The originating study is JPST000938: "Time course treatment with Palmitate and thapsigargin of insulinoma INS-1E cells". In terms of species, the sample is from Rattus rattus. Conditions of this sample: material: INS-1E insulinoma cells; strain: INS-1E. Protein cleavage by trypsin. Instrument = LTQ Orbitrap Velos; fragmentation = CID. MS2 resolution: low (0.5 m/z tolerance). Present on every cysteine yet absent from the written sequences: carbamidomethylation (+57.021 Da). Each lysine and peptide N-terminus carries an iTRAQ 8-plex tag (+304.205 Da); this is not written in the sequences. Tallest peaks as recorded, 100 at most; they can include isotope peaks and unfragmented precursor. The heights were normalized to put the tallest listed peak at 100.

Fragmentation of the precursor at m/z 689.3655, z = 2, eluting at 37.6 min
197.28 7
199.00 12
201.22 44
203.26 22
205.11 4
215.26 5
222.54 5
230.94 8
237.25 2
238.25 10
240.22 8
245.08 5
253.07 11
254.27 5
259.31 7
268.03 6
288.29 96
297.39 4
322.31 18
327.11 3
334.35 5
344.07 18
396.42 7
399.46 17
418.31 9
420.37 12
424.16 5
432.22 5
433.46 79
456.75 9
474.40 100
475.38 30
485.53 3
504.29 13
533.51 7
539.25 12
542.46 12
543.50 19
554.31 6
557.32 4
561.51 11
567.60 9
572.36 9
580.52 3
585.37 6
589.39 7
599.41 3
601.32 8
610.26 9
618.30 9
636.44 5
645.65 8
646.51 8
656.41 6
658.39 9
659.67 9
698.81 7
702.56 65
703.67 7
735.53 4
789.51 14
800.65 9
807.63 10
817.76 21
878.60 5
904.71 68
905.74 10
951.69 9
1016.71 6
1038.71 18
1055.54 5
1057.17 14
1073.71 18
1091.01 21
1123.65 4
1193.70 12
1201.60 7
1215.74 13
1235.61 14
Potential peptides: {"QQDLDGELR": "98%"}
Modified residues: only the fixed ones
Monoisotopic mass: 1376.7203 Da
Bonds covered: 6 of 8
Order not shown by the fragments: G6-E7, L8-R9
Interpreted peaks:
m/z 288.29: y2
m/z 399.46: y3-H2O
m/z 433.46: b1
m/z 474.40: y4
m/z 475.38: y4 isotope
m/z 533.51: a2
m/z 543.50: b2-H2O
m/z 561.51: b2
m/z 572.36: y5-NH3
m/z 589.39: y5
m/z 658.39: b3-H2O
m/z 659.67: b3-NH3
m/z 702.56: y6
m/z 703.67: y6 isotope
m/z 789.51: b4
m/z 817.76: y7
m/z 904.71: b5
m/z 905.74: b5 isotope
m/z 1073.71: b7-NH3